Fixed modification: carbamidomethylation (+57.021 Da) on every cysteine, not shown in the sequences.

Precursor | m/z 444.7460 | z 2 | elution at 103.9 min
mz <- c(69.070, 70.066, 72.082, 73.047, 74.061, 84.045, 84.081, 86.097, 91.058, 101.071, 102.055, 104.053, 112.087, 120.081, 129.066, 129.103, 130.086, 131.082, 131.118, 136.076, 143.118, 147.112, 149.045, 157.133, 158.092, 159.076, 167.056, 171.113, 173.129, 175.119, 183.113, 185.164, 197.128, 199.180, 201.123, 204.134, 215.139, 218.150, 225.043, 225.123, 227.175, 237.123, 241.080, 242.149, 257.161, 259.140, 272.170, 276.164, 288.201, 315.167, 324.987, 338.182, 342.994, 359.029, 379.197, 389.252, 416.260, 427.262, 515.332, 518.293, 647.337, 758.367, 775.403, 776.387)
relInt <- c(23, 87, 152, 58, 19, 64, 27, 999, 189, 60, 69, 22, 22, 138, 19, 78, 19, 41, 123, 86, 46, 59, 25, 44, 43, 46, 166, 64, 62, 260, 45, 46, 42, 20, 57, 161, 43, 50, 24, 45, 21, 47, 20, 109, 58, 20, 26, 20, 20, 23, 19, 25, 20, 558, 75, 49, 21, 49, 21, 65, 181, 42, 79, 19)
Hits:
1) IQEELTR, 65%
2) LQEELTR, 30%
Precursor neutral mass: 887.477 Da
Peaks accounted for, assuming the first:
- 86.10: imm. L/I
- 175.12: y1
- 647.34: y5
- 242.15: b2
- 775.40: y6
- 379.20: y6-H2O++
- 102.06: imm. E
- 518.29: y4
- 84.05: imm. E-H2O
- 101.07: imm. Q
- 389.25: y3
- 225.12: b2-NH3
- 158.09: y1-NH3
- 758.37: y6-NH3
- 315.17: y5-H2O++
- 112.09: imm. R-NH3
- 259.14: y2-NH3
- 276.16: y2
- 74.06: imm. T

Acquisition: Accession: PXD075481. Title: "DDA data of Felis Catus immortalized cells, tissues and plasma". The sample material stems from Felis catus. Recorded for this sample: material: brain tissue; health: healthy. The proteins underwent trypsin digestion. Instrument used: Q Exactive HF. Fragmentation used: HCD.